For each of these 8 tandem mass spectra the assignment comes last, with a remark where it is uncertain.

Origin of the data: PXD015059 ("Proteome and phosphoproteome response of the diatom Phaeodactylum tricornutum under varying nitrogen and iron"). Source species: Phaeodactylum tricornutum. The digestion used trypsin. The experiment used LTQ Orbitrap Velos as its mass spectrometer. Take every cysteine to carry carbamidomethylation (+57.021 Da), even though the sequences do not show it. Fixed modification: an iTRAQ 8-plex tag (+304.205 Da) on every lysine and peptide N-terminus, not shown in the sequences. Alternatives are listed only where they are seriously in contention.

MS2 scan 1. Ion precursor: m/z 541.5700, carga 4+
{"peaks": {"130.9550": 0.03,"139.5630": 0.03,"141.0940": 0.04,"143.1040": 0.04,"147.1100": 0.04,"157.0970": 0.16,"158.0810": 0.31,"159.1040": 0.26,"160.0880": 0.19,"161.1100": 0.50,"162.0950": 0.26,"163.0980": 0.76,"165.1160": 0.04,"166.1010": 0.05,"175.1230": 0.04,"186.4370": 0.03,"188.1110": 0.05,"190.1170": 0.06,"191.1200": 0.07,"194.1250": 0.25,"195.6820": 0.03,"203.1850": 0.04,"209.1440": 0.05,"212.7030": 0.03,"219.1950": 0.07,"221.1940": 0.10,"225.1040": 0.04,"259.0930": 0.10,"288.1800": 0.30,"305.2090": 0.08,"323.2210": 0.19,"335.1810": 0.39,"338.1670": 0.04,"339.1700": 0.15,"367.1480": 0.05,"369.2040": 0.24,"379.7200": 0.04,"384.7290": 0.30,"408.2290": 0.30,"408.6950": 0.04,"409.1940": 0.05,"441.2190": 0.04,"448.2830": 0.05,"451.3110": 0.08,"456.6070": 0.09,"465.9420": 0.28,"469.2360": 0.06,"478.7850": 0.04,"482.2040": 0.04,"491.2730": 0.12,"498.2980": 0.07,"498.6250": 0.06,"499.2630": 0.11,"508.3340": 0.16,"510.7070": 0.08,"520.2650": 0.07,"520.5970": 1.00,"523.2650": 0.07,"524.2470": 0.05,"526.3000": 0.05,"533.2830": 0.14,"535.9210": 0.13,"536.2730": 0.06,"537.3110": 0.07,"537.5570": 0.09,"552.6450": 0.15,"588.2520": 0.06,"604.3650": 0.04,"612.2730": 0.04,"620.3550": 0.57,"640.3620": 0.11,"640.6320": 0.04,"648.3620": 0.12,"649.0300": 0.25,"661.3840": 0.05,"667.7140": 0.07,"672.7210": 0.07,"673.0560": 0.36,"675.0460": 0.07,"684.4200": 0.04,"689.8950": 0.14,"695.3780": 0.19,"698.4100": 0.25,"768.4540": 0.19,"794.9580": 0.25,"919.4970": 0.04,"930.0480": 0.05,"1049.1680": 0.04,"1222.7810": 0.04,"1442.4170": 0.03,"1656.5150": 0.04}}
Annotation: {"y1 +K": 451.3110, "y2 +G": 508.3340, "y4 +PY": 768.4540, "y4++": 384.7290, "y13++": 794.9580, "b3++ +GGR": 288.1800, "b7++": 478.7850, "b12++": 698.4100, "b12+++": 465.9420, "b13+++ +P": 498.2980, "b14+++ +Y": 552.6450, "b11-NH3++": 640.3620, "b12-NH3++": 689.8950, "precursor-NH3++++": 537.3110, "whole tag": 305.2090, "precursor-NH3++++ M+1": 537.5570}
Assignment: GGRPAGRPGSVVPYGK
Conf.: 0.50

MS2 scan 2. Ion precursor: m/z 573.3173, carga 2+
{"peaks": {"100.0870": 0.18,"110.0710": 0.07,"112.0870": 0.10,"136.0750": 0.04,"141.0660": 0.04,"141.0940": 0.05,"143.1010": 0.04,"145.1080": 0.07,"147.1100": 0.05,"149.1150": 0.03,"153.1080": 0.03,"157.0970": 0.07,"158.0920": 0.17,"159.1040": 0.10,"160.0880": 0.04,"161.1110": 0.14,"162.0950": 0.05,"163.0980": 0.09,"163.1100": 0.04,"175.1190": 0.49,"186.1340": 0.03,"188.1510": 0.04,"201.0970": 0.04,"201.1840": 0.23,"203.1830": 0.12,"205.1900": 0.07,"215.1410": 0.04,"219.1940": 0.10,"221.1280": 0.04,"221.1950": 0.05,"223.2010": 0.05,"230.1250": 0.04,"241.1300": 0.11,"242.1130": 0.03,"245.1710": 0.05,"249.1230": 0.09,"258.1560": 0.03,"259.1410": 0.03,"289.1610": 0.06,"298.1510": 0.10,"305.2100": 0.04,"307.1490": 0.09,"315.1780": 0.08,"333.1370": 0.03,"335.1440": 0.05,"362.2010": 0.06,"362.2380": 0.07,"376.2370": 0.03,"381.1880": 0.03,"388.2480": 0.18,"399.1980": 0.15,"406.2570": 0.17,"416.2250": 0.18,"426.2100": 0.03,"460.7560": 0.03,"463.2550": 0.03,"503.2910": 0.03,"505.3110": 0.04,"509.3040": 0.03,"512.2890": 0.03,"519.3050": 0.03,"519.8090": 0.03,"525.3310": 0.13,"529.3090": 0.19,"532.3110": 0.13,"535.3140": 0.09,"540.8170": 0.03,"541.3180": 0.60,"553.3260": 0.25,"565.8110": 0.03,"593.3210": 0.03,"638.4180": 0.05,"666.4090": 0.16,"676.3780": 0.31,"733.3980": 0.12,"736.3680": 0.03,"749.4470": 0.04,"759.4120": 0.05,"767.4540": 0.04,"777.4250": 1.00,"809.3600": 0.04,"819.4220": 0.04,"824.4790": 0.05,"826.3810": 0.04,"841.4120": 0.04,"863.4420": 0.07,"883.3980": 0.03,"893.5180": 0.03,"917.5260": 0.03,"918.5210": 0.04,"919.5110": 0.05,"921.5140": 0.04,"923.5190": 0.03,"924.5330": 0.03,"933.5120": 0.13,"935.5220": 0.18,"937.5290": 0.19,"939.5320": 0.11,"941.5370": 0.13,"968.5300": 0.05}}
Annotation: {"y1 +R": 175.1190, "b1 +T": 406.2570, "b2 +F": 553.3260, "b3 +L": 666.4090, "b4 +T": 767.4540, "b5 +G": 824.4790, "y1-NH3": 158.0920, "y2-CH4SO": 258.1560, "y3-CH4SO": 315.1780, "y4-CH4SO": 416.2250, "y5-CH4SO": 529.3090, "y6-CH4SO": 676.3780, "b2-H2O": 535.3140, "b4-H2O": 749.4470, "a2": 525.3310, "a3": 638.4180, "precursor-CH4SO++": 541.3180, "R-NH3 immonium": 112.0870, "whole tag": 305.2100}
Assignment: TFLTGM(+15.99)R
Conf.: 0.75

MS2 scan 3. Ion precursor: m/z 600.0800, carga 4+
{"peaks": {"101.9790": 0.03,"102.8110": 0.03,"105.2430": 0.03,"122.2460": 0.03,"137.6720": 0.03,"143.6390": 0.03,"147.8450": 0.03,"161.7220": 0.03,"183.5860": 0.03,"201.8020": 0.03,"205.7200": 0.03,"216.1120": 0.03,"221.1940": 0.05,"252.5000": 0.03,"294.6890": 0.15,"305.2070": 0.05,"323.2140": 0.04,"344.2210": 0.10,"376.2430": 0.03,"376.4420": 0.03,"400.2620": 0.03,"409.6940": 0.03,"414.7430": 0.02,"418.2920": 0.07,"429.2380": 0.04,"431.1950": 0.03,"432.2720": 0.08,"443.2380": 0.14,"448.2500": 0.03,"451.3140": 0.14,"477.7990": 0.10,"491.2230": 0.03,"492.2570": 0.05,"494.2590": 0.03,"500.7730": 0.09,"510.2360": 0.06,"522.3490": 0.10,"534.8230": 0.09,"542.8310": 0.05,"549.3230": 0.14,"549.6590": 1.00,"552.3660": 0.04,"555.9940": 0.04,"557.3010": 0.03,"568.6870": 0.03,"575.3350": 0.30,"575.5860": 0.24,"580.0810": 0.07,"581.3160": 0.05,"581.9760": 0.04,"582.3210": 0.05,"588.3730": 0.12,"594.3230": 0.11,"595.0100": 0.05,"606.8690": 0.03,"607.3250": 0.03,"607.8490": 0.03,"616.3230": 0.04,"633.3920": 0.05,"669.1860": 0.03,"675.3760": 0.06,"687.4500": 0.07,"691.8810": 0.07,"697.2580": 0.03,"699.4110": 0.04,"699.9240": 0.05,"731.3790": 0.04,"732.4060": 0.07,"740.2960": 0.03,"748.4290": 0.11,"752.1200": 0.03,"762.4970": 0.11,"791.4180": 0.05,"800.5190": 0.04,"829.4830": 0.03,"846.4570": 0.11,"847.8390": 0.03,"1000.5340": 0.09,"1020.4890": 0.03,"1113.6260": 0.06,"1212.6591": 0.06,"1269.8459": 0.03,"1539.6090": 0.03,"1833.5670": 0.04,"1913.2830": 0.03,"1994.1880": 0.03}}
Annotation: {"y1 +K": 451.3140, "y2 +H": 588.3730, "y2++": 294.6890, "y3 +V": 687.4500, "y3++": 344.2210, "y4 +I": 800.5190, "y9+++": 448.2500, "b3 +WRT": 748.4290, "whole tag": 305.2070}
Assignment: WRTCFADINEIVHK
Conf.: 0.60

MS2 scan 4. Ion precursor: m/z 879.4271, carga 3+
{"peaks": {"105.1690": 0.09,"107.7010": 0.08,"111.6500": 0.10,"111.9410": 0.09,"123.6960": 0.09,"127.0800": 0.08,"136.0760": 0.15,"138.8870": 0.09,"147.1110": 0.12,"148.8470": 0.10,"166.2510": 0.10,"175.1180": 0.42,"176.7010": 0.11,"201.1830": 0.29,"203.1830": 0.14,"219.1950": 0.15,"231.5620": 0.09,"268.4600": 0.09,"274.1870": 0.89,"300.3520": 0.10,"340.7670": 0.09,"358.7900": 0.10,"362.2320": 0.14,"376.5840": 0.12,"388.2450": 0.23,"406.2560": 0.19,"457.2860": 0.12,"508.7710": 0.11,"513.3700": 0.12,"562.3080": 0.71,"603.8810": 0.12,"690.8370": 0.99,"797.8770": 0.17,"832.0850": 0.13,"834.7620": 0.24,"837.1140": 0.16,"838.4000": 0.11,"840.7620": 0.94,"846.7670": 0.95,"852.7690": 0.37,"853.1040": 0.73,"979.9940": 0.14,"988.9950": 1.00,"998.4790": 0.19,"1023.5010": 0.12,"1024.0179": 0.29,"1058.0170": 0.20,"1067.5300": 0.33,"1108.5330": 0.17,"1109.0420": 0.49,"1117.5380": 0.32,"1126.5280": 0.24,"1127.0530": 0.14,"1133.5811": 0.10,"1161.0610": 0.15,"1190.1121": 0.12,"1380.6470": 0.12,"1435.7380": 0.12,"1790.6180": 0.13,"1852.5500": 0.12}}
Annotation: {"y1 +R": 175.1180, "y2 +V": 274.1870, "y11": 1380.6470, "y11++": 690.8370, "y13++ +VD": 797.8770, "y17++": 988.9950, "b1 +T": 406.2560, "b17++": 1117.5380, "y8-NH3": 998.4790, "y17-H2O++": 979.9940, "y18-H3PO4++": 1023.5010, "b3-H3PO4": 562.3080, "b17-H2O++": 1108.5330, "precursor-H3PO4+++": 846.7670, "Y immonium": 136.0760}
Assignment: TSS(+79.97)PTAIVDYTTPERTEEVR
Conf.: 0.85
Error: -3.4 ppm | Intensity explained: 44% | Bonds covered: 7 of 19 | Order not fixed by the main ion series: S2-S3, P4-I7, V8-D9, Y10-E17

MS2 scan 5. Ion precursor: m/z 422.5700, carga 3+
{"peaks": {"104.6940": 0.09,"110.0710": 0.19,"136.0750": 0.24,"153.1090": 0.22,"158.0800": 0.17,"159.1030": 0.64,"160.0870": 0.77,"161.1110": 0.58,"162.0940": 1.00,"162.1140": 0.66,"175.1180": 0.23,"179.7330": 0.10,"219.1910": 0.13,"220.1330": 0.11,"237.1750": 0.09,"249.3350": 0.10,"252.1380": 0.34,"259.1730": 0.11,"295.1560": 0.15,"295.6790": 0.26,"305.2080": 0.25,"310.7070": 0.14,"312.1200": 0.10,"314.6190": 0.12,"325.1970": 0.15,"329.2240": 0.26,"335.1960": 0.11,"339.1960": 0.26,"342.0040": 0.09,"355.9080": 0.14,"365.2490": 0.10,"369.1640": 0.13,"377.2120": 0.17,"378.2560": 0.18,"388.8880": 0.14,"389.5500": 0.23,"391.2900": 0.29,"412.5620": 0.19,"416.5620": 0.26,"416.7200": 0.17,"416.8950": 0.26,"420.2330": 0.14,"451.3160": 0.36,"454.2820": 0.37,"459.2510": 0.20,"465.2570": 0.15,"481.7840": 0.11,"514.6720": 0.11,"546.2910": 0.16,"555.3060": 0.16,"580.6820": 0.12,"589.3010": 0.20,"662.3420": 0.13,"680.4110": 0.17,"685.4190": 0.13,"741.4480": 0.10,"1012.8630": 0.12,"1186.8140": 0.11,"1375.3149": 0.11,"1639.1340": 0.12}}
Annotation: no assignments
Assignment: not identified

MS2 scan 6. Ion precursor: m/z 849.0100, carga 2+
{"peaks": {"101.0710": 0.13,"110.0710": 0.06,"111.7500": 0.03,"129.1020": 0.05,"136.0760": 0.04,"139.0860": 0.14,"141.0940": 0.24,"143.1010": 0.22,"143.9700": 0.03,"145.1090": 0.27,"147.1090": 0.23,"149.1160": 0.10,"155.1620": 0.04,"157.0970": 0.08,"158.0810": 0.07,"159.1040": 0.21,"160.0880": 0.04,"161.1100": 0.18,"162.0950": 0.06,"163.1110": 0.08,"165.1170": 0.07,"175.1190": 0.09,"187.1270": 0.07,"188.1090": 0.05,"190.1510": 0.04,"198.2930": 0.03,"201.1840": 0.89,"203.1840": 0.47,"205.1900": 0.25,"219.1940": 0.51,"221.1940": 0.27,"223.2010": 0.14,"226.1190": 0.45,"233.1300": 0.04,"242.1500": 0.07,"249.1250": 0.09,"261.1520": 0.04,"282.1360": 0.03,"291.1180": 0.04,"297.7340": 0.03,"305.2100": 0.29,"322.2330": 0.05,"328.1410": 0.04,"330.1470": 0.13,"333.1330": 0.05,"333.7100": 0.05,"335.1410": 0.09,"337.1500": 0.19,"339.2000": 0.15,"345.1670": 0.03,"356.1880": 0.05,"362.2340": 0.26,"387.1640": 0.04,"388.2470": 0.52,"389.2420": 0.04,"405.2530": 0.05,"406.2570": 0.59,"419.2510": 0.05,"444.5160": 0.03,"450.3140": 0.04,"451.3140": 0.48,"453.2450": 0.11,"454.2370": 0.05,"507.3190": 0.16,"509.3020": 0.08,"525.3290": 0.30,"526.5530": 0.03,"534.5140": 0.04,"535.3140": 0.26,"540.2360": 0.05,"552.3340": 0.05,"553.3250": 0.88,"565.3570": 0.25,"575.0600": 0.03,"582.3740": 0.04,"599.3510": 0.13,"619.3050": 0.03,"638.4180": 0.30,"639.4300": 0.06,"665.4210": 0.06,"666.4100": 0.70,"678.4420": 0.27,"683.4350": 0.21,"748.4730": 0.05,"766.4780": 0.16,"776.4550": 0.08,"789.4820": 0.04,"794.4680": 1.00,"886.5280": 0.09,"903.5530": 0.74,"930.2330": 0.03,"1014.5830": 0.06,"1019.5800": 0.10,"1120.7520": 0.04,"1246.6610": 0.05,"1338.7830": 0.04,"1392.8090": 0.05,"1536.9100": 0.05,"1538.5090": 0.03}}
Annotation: {"y1 +K": 451.3140, "y2 +N": 565.3570, "y3 +L": 678.4420, "y5 +PQ": 903.5530, "b1 +T": 406.2570, "b2 +F": 553.3250, "b3 +L": 666.4100, "b4 +Q": 794.4680, "b6 +PQ": 1019.5800, "y4-NH3": 789.4820, "y5-NH3": 886.5280, "y6-NH3": 1014.5830, "b2-H2O": 535.3140, "b4-H2O": 776.4550, "a2": 525.3290, "a3": 638.4180, "a4": 766.4780, "LQP internal": 339.2000, "PQLN internal": 453.2450, "Q immonium": 101.0710, "whole tag": 305.2100}
Assignment: TFLQPQLNK
Conf.: 0.95
Error: -4.6 ppm | Intensity explained: 44% | Bonds covered: 7 of 8 | Order not fixed by the main ion series: P5-Q6

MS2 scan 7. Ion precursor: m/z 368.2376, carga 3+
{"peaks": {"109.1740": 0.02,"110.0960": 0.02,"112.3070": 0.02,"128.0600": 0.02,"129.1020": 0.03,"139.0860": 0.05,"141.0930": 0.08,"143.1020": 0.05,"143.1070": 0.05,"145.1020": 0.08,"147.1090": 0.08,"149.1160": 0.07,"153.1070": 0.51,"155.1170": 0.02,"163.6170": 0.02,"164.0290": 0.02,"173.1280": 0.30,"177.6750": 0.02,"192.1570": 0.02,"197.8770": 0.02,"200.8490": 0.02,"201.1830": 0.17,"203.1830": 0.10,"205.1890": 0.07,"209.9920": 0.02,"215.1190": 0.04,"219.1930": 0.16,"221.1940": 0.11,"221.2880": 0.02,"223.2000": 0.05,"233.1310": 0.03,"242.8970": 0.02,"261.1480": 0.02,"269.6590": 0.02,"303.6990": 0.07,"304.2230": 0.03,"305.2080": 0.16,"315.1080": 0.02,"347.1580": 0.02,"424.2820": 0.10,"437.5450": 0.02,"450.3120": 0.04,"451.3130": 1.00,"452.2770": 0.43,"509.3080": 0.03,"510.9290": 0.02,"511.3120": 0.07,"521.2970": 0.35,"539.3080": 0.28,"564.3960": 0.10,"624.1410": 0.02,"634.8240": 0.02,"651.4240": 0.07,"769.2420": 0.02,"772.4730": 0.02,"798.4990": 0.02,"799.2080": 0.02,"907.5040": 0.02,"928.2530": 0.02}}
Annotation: no assignments
Assignment: none found

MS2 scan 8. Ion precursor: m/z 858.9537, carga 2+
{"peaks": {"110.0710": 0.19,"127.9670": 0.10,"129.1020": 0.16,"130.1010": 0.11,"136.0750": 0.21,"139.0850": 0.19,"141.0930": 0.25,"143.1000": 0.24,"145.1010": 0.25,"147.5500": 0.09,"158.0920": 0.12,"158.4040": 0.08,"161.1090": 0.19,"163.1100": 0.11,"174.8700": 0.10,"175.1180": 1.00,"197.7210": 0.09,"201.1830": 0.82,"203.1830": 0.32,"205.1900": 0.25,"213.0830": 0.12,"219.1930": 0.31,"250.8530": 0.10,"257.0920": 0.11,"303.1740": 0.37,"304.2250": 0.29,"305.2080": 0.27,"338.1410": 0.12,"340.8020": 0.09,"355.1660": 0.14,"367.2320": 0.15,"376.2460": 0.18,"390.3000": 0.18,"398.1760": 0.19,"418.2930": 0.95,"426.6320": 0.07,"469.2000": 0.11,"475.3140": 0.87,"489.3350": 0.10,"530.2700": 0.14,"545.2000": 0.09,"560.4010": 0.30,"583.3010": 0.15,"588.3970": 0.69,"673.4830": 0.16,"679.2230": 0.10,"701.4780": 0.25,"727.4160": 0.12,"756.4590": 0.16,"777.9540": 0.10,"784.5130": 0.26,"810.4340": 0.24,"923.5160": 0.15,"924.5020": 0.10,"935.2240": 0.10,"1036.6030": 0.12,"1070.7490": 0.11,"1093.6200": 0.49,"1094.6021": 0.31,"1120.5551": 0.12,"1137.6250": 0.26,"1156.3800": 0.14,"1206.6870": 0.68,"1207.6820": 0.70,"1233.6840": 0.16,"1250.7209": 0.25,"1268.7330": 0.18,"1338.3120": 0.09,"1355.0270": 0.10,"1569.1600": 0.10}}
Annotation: {"y1 +R": 175.1180, "y2 +Q": 303.1740, "b1 +L": 418.2930, "b2 +G": 475.3140, "b3 +L": 588.3970, "b4 +I": 701.4780, "y1-NH3": 158.0920, "b5-CH4SO": 784.5130, "a1": 390.3000, "a3": 560.4010, "a4": 673.4830, "whole tag": 305.2080}
Assignment: LGLIM(+15.99)LQGTS(+79.97)QR
Conf.: 0.75
Alternatives: LGLIM(+15.99)LQGT(+79.97)SQR - 0.10